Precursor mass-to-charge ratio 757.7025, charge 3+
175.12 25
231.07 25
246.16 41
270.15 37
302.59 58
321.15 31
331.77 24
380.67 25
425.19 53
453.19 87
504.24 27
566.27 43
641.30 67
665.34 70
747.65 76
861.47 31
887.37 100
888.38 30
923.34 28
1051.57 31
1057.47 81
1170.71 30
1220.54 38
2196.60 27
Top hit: (pyro)-QFGHLVLTTAYGIMDHEEAR (confidence 99%)
Mods: cyclisation to pyroglutamate on the N-terminus
Mass error: +2.9 ppm
Matched intensity: 64%
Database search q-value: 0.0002
Neutral mass: 2270.086 Da
Order not fixed by the main ion series: Q1-H4, L7-A10, G12-I13, M14-D15
Matched peaks:
175.12	y1
246.16	y2
321.15	y5(2+)
425.19	a4
453.19	b4
504.24	y4
566.27	b5
641.30	y5
665.34	b6
861.47	b8-18
887.37	y7
1057.47	y9
1220.54	y10

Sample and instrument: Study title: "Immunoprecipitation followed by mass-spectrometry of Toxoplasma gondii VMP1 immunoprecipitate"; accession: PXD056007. This one is from Toxoplasma gondii RH. Conditions of this sample: strain: RH TIR1; material: tachyzoites grown in human foreskin fibroblasts; genotype: VMP1 auxin-inducible degron, HA-tagged; treatment: no auxin (IAA); time: 48 h post-infection; extract: anti-HA immunoprecipitate. Digested with trypsin. MS instrument: Q Exactive HF | fragmentation: HCD.